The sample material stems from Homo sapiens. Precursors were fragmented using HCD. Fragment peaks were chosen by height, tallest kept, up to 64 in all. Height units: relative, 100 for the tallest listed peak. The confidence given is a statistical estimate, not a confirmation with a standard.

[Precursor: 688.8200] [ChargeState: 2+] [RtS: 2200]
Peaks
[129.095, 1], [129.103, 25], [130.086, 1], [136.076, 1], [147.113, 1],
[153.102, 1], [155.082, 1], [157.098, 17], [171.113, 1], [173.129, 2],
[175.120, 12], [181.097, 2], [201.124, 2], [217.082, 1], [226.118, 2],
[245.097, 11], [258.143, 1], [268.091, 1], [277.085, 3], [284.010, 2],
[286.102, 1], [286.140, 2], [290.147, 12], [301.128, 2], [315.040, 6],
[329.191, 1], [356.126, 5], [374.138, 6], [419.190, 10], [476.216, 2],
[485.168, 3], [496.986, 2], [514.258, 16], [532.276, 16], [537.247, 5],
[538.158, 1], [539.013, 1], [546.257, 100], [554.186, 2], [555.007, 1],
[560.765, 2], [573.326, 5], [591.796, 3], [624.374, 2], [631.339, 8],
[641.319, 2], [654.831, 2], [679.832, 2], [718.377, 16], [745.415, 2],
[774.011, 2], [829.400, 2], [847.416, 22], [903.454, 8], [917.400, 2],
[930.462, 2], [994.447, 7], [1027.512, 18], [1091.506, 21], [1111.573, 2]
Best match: GVEPM[Oxidation]ESVLEDR (very likely)
PTMs: oxidation on M5
Elemental formula: C56H93N15O23S
Monoisotopic mass: 1375.6289 Da
Precursor mass error: -2.5 ppm
Matched intensity: 82%
Backbone bonds with an ion: 10 of 11
From protein: Glutamyl-tRNA(Gln) amidotransferase subunit C, mitochondrial (GATC, O43716)
Residues the ladder does not order: G1-V2
Fragment annotation: 175.120 y1, 290.147 y2, 419.190 y3, 532.276 y4, 631.339 y5, 718.377 y6, 847.416 y7, 994.447 y8, 1091.506 y9, 546.257 y9^2+, 157.098 b2, 286.140 b3, 829.400 y7-18, 930.462 y8-64, 1027.512 y9-64, 514.258 y9-64^2+, 537.247 y9-18^2+, 129.103 a2, 258.143 a3, 217.082 ES internal, 245.097 PM[Oxidation] internal, 277.085 M[Oxidation]E internal, 356.126 EPM[Oxidation]-18 internal, 374.138 EPM[Oxidation] internal